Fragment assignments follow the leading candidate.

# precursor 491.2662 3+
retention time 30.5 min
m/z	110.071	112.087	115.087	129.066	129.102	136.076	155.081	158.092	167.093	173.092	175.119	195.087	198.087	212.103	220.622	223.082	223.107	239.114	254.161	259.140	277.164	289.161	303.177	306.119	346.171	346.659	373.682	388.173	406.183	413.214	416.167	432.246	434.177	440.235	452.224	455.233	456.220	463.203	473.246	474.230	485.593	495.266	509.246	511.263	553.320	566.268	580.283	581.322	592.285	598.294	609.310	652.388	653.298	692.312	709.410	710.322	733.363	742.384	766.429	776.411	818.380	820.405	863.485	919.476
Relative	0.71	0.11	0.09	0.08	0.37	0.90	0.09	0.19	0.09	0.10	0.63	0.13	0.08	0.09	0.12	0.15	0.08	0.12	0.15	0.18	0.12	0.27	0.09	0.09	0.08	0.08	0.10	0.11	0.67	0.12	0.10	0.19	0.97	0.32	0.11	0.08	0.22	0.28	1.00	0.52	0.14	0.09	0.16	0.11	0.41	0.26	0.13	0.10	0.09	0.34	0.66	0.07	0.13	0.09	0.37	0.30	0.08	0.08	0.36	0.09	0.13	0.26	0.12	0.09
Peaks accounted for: 175.119 is y(1), 303.177 is y(2), 440.235 is y(3), 220.622 is y(3)++, 553.320 is y(4), 277.164 is y(4)++, 652.388 is y(5), 709.410 is y(6), 766.429 is y(7), 863.485 is y(8), 432.246 is y(8)++, 254.161 is b(2), 495.266 is b(5), 609.310 is b(6), 820.405 is b(9), 919.476 is b(10), 158.092 is y(1)-NH3, 592.285 is b(6)-NH3, 373.682 is b(8)-NH3++, 485.593 is parent-NH3+++, 212.103 is internal-PGG, 110.071 is imm H, 112.087 is imm R-NH3
Proposed peptides:
- RPPGSNPGGVLHQR, very strong, 99%
Modifications: none
Elemental formula: C62H102N24O18
Cleavages seen: 10 of 13
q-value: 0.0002
Neutral mass: 1470.777 Da
Order not shown by the fragments: R1-P2, P3-S5

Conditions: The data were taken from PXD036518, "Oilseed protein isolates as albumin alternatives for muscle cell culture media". The sample: organism: Brassica napus; material: rapeseed protein isolate; extract: alkaline extraction, acid precipitation, soluble at pH 7.2, ultrafiltration 3 kDa. Cleaved with trypsin. Acquired on Orbitrap Exploris 480 with HCD.